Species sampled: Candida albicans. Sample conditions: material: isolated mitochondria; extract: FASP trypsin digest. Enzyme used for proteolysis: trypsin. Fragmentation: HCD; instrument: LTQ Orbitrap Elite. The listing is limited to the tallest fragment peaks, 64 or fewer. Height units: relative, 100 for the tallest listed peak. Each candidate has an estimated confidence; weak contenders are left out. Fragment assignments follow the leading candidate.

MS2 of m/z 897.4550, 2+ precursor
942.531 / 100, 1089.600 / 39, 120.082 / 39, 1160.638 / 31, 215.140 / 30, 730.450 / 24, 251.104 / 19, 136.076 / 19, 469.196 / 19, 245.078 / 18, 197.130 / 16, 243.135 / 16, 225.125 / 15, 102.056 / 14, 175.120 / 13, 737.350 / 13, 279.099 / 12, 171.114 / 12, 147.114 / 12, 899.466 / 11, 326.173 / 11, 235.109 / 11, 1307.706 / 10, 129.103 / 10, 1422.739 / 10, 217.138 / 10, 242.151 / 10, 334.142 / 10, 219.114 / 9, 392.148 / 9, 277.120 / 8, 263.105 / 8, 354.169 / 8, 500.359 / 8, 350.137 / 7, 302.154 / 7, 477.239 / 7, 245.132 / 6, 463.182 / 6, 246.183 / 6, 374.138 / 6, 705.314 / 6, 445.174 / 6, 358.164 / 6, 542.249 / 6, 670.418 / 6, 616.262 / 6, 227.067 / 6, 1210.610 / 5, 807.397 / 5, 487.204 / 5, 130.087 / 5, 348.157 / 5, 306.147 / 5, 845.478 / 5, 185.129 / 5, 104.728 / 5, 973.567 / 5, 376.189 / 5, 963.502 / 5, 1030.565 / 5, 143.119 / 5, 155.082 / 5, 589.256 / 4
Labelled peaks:
y1: 175.120
y4: 500.359
y6: 730.450
y7: 845.478
y8: 942.531
y9: 1089.600
y10: 1160.638
y11: 1307.706
y12: 1422.739
b2: 243.135
b4: 487.204
b6: 705.314
b2-H2O: 225.125
b3-H2O: 354.169
b4-H2O: 469.196
b5-H2O: 616.262
a1: 102.056
a2: 215.140
int. FA: 219.114
int. ED-H2O: 227.067
int. DF-CO: 235.109
int. ED: 245.078
int. FP: 245.132
int. DF: 263.105
int. DFA: 334.142
int. LED: 358.164
int. EDF-H2O: 374.138
int. EDF: 392.148
int. EDFA: 463.182
int. PDTEV: 542.249
Imm-F: 120.082
Ranking:
#1 ELEDFAFPDTEVILR - 0.99
Molecular formula: C82H124N18O27 | Calculated monoisotopic mass: 1792.8883 Da | Error: +4.0 ppm | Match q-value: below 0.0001 | Source protein: Pyruvate dehydrogenase E1 component subunit beta (PDB1, Q5A5V6) | Residues: 357-371 | Neutral mass: 1792.895 Da